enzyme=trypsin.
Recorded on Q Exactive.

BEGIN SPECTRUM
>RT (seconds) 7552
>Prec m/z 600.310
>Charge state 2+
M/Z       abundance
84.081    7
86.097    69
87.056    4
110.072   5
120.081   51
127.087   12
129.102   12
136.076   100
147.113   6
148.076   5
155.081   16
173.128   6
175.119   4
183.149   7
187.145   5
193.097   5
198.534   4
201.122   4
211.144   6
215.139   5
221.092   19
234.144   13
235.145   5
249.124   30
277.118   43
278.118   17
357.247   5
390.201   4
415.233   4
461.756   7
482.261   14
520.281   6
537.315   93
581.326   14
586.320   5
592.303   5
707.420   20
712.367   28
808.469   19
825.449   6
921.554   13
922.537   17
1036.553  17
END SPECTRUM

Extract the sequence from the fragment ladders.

The uncharged mass of the precursor at m/z 600.310 (2+) is 1198.605 Da.

y series read C-terminus first; origin at water plus a proton (19.018):
y1 147.113: +128.095 = K
y2 234.144: +87.031 = S
y4 482.261: +248.117 = a gap, perhaps F + T
y5 581.326: +99.065 = V
y6 712.367: +131.041 = M
y7 825.449: +113.082 = L/I
y 1036.553: +211.104 = a gap, perhaps N + P
Step from the last y ion to MH+: 163.06 = Y

The b ladder begins at 1.007 (a proton) and is read from the N-terminus:
b2 221.092: +220.085 = a gap, perhaps G + Y
b3 278.118: +57.026 = G

Across the two ladders, b 221.092 to the complement of y 1036.553: 57.03 = G
Across the two ladders, b 278.118 to the complement of y 825.449: 97.05 = P

Together the steps give YGGPLMV(248.117 Da)SK, with each open stretch written as its mass. L = Leu or Ile.

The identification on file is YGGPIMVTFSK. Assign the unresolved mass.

The gap of 248.117 is TF, calculated 248.116.
Peptide mass: 1198.606 Da (calculated).

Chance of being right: 0.99
Explained peaks: 84.08 is imm(K-NH3), 86.10 is imm(L/I), 120.08 is imm(F), 127.09 is int. GP-CO, 129.10 is y1-H2O, 136.08 is imm(Y), 147.11 is y1, 155.08 is int. GP, 173.13 is int. VT-CO, 183.15 is int. PI-CO, 193.10 is a2, 201.12 is int. VT, 211.14 is int. PI, 221.09 is b2, 234.14 is y2, 235.15 is y2 isotope, 249.12 is int. TF, 278.12 is b3, 461.76 is y8^2, 482.26 is y4, 581.33 is y5, 712.37 is y6, 825.45 is y7, 1036.55 is y10